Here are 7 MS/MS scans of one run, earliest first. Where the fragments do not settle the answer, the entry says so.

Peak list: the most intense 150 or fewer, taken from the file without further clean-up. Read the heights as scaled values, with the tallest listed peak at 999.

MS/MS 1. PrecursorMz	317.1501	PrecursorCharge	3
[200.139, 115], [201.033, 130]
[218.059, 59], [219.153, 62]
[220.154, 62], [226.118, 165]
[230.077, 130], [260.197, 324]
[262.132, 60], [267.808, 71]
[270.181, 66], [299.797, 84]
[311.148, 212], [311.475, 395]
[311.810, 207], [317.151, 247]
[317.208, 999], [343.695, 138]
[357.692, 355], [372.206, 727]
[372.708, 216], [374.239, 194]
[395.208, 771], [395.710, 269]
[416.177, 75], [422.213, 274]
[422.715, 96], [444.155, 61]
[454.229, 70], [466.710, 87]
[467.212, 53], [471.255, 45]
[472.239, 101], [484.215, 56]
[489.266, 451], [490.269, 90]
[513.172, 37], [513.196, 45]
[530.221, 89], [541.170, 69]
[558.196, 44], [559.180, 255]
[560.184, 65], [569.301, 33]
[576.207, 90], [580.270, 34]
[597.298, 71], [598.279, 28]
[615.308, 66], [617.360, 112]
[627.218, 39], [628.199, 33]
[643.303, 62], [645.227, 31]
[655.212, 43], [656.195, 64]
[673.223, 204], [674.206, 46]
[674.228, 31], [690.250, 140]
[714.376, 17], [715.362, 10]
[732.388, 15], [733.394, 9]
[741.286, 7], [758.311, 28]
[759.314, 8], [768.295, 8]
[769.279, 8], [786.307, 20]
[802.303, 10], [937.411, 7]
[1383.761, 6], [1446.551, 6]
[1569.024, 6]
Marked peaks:
m/z 260.197: y2 +IK
m/z 374.239: y3 +N
m/z 489.266: y4 +D
m/z 617.360: y5 +K
m/z 732.388: y6 +S[Formyl]
m/z 395.208: y7²⁺ +G
m/z 218.059: b2 +C[Carbamidomethyl]G
m/z 576.207: b5 +S[Formyl]KD
m/z 690.250: b6 +N
m/z 471.255: y4-H2O
m/z 472.239: y4-NH3
m/z 714.376: y6-H2O
m/z 715.362: y6-NH3
m/z 357.692: y6-H2O²⁺
m/z 444.155: b4-NH3
m/z 558.196: b5-H2O
m/z 559.180: b5-NH3
m/z 673.223: b6-NH3
m/z 786.307: b7-NH3
m/z 311.148: prec-H2O³⁺
m/z 311.475: prec-NH3³⁺
m/z 317.151: prec³⁺
m/z 230.077: int DN
m/z 416.177: int GS[Formyl]KD
m/z 311.810: prec-NH3³⁺ iso1
m/z 395.710: y7²⁺ iso1
m/z 490.269: y4 iso1
m/z 560.184: b5-NH3 iso1
m/z 674.228: b6-NH3 iso1
m/z 733.394: y6 iso1
Matches:
#1 C[Carbamidomethyl]GS[Formyl]KDNIK (0.90)
PTMs: carbamidomethylation on C1 and formylation on S3
Cleavages seen: 6 of 7
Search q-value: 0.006
Order not shown by the fragments: I7-K8

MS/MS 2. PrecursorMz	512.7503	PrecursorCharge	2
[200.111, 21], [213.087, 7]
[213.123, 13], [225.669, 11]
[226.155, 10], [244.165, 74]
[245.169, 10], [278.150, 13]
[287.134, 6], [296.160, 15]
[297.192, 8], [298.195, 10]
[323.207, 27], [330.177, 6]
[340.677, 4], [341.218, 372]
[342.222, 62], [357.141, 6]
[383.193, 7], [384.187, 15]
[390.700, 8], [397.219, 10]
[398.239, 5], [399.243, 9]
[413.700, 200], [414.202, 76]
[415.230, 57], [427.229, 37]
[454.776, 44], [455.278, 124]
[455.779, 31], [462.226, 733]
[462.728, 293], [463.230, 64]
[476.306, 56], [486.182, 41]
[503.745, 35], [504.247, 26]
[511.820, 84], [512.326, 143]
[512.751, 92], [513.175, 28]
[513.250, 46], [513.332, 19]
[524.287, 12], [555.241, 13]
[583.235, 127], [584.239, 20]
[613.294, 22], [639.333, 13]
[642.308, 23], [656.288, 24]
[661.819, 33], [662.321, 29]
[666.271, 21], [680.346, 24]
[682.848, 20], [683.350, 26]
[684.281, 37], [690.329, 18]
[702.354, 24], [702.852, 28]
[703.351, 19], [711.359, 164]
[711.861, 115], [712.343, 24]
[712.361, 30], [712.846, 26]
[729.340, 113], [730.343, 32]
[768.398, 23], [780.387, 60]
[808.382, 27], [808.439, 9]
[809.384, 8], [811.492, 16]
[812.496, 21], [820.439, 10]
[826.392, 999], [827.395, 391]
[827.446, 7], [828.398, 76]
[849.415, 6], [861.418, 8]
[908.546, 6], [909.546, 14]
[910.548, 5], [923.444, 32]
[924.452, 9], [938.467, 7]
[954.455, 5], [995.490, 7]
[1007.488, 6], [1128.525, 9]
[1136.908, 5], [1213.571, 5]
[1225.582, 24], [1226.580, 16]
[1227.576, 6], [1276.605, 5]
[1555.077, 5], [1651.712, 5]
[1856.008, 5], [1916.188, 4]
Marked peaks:
m/z 244.165: y2 +PK
m/z 341.218: y3 +P
m/z 642.308: y6 +S[Formyl]GE
m/z 729.340: y7 +S
m/z 826.392: y8 +P
m/z 413.700: y8²⁺
m/z 923.444: y9 +P
m/z 462.226: y9²⁺
m/z 296.160: b3 +TPP
m/z 383.193: b4 +S
m/z 555.241: b6 +S[Formyl]G
m/z 684.281: b7 +E
m/z 226.155: y2-H2O
m/z 323.207: y3-H2O
m/z 808.382: y8-H2O
m/z 278.150: b3-H2O
m/z 666.271: b7-H2O
m/z 656.288: a7
m/z 503.745: prec-H2O²⁺
m/z 512.751: prec²⁺
m/z 357.141: int PSS[Formyl]G
m/z 486.182: int PSS[Formyl]GE
m/z 583.235: int PPSS[Formyl]GE
m/z 245.169: y2 iso1
m/z 342.222: y3 iso1
m/z 414.202: y8²⁺ iso1
m/z 462.728: y9²⁺ iso1
m/z 463.230: y9²⁺ iso2
m/z 504.247: prec-H2O²⁺ iso1
m/z 513.250: prec²⁺ iso1
m/z 584.239: int PPSS[Formyl]GE iso1
m/z 730.343: y7 iso1
m/z 809.384: y8-H2O iso1
m/z 827.395: y8 iso1
m/z 828.398: y8 iso2
m/z 924.452: y9 iso1
Matches:
#1 TPPSS[Formyl]GEPPK (0.85)
PTMs: formylation on S5
Cleavages seen: 7 of 9
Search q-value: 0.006
Order not shown by the fragments: S5-G6, P9-K10

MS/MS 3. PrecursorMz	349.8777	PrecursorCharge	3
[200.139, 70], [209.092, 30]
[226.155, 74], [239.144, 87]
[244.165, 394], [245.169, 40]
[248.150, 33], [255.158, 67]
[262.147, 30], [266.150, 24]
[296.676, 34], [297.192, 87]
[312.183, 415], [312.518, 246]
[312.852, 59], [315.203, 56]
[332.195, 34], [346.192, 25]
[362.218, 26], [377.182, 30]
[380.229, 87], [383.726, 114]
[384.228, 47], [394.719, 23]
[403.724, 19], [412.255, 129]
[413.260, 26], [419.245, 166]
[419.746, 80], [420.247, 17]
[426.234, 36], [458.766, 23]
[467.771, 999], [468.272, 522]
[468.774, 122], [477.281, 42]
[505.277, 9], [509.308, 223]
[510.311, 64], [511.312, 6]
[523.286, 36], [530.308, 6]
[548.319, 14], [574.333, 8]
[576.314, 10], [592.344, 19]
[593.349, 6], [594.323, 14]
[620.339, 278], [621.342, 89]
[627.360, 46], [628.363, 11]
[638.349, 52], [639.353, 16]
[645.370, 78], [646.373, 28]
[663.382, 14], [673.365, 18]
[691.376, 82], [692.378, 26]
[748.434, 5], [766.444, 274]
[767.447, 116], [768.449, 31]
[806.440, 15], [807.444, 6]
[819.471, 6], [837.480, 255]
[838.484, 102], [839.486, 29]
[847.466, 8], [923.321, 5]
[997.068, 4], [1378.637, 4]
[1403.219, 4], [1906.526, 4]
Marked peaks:
m/z 244.165: y2 +PK
m/z 315.203: y3 +A
m/z 412.255: y4 +P
m/z 509.308: y5 +P
m/z 255.158: y5²⁺
m/z 638.349: y6 +T[Formyl]
m/z 766.444: y7 +K
m/z 383.726: y7²⁺
m/z 837.480: y8 +A
m/z 419.245: y8²⁺
m/z 467.771: y9²⁺ +P
m/z 312.183: y9³⁺
m/z 226.155: y2-H2O
m/z 297.192: y3-H2O
m/z 620.339: y6-H2O
m/z 748.434: y7-H2O
m/z 819.471: y8-H2O
m/z 458.766: y9-H2O²⁺
m/z 200.139: int AK
m/z 266.150: int PPA
m/z 426.234: int PAKT[Formyl]
m/z 523.286: int PAKT[Formyl]P
m/z 245.169: y2 iso1
m/z 312.518: y9³⁺ iso1
m/z 312.852: y9³⁺ iso2
m/z 384.228: y7²⁺ iso1
m/z 413.260: y4 iso1
m/z 419.746: y8²⁺ iso1
m/z 420.247: y8²⁺ iso2
m/z 468.272: y9²⁺ iso1
m/z 468.774: y9²⁺ iso2
m/z 510.311: y5 iso1
m/z 511.312: y5 iso2
m/z 621.342: y6-H2O iso1
m/z 639.353: y6 iso1
m/z 767.447: y7 iso1
m/z 768.449: y7 iso2
m/z 838.484: y8 iso1
m/z 839.486: y8 iso2
Matches:
#1 IPAKT[Formyl]PPAPK (0.90)
PTMs: formylation on T5
Cleavages seen: 8 of 9
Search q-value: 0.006
Order not shown by the fragments: P9-K10

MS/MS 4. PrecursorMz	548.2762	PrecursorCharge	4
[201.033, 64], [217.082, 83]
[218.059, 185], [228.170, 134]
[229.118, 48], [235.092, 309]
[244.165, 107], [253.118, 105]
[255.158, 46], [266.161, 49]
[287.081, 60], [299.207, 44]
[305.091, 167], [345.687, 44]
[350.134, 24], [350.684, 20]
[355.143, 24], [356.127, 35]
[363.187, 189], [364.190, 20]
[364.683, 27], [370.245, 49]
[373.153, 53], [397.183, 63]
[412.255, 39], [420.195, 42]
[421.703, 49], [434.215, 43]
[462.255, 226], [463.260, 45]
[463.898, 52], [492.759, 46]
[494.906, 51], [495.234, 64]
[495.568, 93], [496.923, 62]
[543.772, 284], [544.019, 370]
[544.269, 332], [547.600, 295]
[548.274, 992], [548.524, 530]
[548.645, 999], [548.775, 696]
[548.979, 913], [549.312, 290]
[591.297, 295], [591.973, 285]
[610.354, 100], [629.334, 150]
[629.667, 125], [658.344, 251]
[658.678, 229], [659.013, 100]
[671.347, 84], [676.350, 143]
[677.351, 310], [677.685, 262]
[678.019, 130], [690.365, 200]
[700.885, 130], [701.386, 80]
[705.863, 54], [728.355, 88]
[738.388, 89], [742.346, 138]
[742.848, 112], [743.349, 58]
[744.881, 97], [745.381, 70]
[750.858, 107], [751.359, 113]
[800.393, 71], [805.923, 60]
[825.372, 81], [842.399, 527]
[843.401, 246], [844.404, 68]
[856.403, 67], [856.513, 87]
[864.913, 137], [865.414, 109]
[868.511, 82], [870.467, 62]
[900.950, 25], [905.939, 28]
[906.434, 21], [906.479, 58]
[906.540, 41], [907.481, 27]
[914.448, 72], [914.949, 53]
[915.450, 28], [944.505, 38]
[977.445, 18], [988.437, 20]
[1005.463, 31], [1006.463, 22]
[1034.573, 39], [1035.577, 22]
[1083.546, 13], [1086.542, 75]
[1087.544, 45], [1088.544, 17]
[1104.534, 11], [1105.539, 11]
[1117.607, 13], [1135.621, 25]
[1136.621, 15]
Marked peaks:
m/z 235.092: y2 +SE
m/z 363.187: y3 +K
m/z 462.255: y4 +V
m/z 591.297: y5 +E
m/z 690.365: y6 +V
m/z 345.687: y6²⁺
m/z 1086.542: y11
m/z 543.772: y11²⁺
m/z 676.350: y13²⁺ +HK
m/z 744.881: y14²⁺ +H
m/z 496.923: y14³⁺
m/z 629.334: y18³⁺
m/z 658.344: y19³⁺ +S
m/z 677.351: y20³⁺ +G
m/z 218.059: b2 +C[Carbamidomethyl]G
m/z 305.091: b3 +S
m/z 420.195: b8²⁺
m/z 1104.534: b10 +HK
m/z 750.858: b15²⁺
m/z 800.393: b16²⁺ +V
m/z 864.913: b17²⁺ +E
m/z 914.448: b18²⁺ +V
m/z 217.082: y2-H2O
m/z 287.081: b3-H2O
m/z 742.346: b15-NH3²⁺
m/z 856.403: b17-NH3²⁺
m/z 905.939: b18-NH3²⁺
m/z 544.019: prec-NH3⁴⁺
m/z 548.274: prec⁴⁺
m/z 228.170: int VK
m/z 229.118: int VE
m/z 266.161: int HK
m/z 397.183: int PGGGQ
m/z 364.190: y3 iso1
m/z 463.260: y4 iso1
m/z 544.269: prec-NH3⁴⁺ iso1
m/z 548.524: prec⁴⁺ iso1
m/z 548.775: prec⁴⁺ iso2
m/z 629.667: y18³⁺ iso1
m/z 658.678: y19³⁺ iso1
m/z 659.013: y19³⁺ iso2
m/z 677.685: y20³⁺ iso1
m/z 678.019: y20³⁺ iso2
m/z 742.848: b15-NH3²⁺ iso1
m/z 743.349: b15-NH3²⁺ iso2
m/z 745.381: y14²⁺ iso1
m/z 751.359: b15²⁺ iso1
m/z 865.414: b17²⁺ iso1
m/z 906.434: b18-NH3²⁺ iso1
m/z 914.949: b18²⁺ iso1
m/z 915.450: b18²⁺ iso2
m/z 1087.544: y11 iso1
m/z 1088.544: y11 iso2
m/z 1105.539: b10 iso1
Matches:
#1 C[Carbamidomethyl]GSLGNIHHKPGGGQVEVKSE (0.99)
PTMs: carbamidomethylation on C1
Cleavages seen: 11 of 20
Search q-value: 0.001
Peptide ends: one end was not made by the enzyme
Order not shown by the fragments: L4-I7, H9-K10, P11-Q15, S20-E21

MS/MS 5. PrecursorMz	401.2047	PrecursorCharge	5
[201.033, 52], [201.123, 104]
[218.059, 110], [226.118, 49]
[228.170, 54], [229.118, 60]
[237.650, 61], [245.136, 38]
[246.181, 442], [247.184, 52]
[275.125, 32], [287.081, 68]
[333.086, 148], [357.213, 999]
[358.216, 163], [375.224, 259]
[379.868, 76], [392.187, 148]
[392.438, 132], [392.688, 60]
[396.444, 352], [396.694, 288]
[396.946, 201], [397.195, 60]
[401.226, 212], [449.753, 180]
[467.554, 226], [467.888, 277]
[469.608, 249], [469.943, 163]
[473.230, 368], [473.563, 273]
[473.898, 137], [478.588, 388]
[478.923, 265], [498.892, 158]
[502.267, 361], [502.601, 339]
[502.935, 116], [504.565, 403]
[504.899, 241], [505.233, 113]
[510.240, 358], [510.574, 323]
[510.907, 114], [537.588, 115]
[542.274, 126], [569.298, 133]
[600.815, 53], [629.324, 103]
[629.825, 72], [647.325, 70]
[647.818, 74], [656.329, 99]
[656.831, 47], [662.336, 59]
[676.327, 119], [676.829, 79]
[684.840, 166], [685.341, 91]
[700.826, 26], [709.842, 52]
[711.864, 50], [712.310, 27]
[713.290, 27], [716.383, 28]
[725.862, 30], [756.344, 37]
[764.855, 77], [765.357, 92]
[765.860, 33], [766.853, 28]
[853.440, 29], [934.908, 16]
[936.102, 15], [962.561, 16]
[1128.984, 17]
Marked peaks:
m/z 246.181: y2 +VK
m/z 375.224: y3 +E
m/z 237.650: y4²⁺ +V
m/z 218.059: b2 +C[Carbamidomethyl]G
m/z 333.086: b3 +S[Formyl]
m/z 700.826: b14²⁺
m/z 467.554: b14³⁺
m/z 764.855: b15²⁺ +Q
m/z 510.240: b15³⁺
m/z 228.170: y2-H2O
m/z 357.213: y3-H2O
m/z 853.440: y9-NH3
m/z 712.310: b7-H2O
m/z 713.290: b7-NH3
m/z 756.344: b15-NH3²⁺
m/z 247.184: y2 iso1
m/z 358.216: y3-H2O iso1
m/z 467.888: b14³⁺ iso1
m/z 510.574: b15³⁺ iso1
m/z 510.907: b15³⁺ iso2
m/z 765.357: b15²⁺ iso1
m/z 765.860: b15²⁺ iso2
Matches:
#1 C[Carbamidomethyl]GS[Formyl]LGNIHHKPGGGQVEVK (0.35)

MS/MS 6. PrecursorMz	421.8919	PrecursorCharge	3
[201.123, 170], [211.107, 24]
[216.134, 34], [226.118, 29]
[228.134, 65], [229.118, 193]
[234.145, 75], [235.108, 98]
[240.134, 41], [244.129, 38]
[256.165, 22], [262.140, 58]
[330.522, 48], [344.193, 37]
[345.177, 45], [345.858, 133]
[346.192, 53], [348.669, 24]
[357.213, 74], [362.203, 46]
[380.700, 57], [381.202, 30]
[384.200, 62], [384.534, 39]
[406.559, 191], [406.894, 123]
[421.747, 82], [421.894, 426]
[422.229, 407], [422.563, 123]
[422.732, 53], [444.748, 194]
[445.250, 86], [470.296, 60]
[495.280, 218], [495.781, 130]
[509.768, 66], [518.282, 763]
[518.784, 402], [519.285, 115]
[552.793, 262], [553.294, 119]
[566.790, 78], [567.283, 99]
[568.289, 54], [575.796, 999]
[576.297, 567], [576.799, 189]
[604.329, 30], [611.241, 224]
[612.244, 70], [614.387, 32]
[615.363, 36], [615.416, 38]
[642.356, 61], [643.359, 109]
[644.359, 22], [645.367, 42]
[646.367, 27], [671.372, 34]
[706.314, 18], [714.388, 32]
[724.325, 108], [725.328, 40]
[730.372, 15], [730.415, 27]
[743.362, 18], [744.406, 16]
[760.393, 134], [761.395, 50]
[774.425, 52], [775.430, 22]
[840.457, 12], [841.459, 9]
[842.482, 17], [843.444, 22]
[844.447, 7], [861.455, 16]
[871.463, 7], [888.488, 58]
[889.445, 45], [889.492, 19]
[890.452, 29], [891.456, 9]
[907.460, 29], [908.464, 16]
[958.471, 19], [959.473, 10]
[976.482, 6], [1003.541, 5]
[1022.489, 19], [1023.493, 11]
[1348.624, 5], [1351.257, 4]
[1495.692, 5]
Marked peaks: nothing assigned
Matches: no peptide assigned

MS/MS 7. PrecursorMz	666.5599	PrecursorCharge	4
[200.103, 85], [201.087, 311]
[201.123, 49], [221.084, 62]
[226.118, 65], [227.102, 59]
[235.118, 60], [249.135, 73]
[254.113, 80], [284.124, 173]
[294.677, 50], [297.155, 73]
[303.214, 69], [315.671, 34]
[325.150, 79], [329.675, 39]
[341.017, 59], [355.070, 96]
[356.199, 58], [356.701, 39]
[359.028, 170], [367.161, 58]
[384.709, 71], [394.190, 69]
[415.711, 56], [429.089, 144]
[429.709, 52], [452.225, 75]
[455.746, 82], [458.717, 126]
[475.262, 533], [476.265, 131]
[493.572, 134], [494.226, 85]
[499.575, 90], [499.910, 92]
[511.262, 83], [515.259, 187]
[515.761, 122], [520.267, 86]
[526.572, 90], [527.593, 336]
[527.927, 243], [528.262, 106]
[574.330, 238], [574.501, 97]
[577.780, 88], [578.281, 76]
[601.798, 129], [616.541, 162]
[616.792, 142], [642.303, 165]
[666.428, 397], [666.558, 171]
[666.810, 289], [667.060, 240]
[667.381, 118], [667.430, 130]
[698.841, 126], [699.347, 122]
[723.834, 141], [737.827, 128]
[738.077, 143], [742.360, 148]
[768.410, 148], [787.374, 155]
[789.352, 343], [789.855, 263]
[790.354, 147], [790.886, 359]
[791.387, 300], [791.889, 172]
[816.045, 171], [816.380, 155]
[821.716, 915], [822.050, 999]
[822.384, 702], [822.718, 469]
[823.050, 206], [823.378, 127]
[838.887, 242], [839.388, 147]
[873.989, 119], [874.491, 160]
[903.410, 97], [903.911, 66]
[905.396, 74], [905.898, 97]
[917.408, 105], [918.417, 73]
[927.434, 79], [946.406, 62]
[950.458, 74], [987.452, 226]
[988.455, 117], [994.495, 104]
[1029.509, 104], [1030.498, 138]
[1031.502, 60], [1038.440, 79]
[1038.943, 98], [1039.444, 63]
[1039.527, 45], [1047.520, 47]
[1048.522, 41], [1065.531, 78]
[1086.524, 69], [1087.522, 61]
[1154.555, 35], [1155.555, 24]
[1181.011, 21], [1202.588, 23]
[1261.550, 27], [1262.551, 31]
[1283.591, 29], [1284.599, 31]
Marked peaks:
m/z 303.214: y2 +RK
m/z 475.262: y4 +GD
m/z 294.677: y5²⁺ +L
m/z 994.495: y9
m/z 1065.531: y10 +A
m/z 1202.588: y11 +H
m/z 601.798: y11²⁺
m/z 723.834: y13²⁺ +ED
m/z 789.352: y14²⁺ +M
m/z 526.572: y14³⁺
m/z 838.887: y15²⁺ +V
m/z 903.410: y16²⁺ +E
m/z 821.716: y21³⁺
m/z 616.541: y21⁴⁺
m/z 201.087: b2 +AE
m/z 429.709: b7²⁺
m/z 987.452: b8 +E
m/z 494.226: b8²⁺
m/z 1086.524: b9 +V
m/z 1038.440: b18²⁺
m/z 1181.011: b21²⁺ +LGD
m/z 1047.520: y10-H2O
m/z 666.558: prec⁴⁺
m/z 511.262: int EPRQ
m/z 787.374: int PRQEFE
m/z 476.265: y4 iso1
m/z 616.792: y21⁴⁺ iso1
m/z 666.810: prec⁴⁺ iso1
m/z 667.060: prec⁴⁺ iso2
m/z 789.855: y14²⁺ iso1
m/z 790.354: y14²⁺ iso2
m/z 822.050: y21³⁺ iso1
m/z 822.384: y21³⁺ iso2
m/z 822.718: y21³⁺ iso3
m/z 839.388: y15²⁺ iso1
m/z 903.911: y16²⁺ iso1
m/z 988.455: b8 iso1
m/z 1038.943: b18²⁺ iso1
m/z 1039.444: b18²⁺ iso2
m/z 1048.522: y10-H2O iso1
m/z 1087.522: b9 iso1
Matches:
#1 AEPRQEFEVMEDHAGT[Formyl]YGLGDRK (0.85)
PTMs: formylation on T16
Cleavages seen: 11 of 22
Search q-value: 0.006
Order not shown by the fragments: A1-E2, P3-F7, E11-D12, G15-G18, G20-D21, R22-K23

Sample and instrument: This sample is of Homo sapiens origin. The sample: material: recombinant tau protein; treatment: GSK3β in vitro phosphorylation; tau isoform: 2N4R. The digest was prepared with trypsin. MS/MS on Orbitrap Exploris 480, fragmentation by HCD.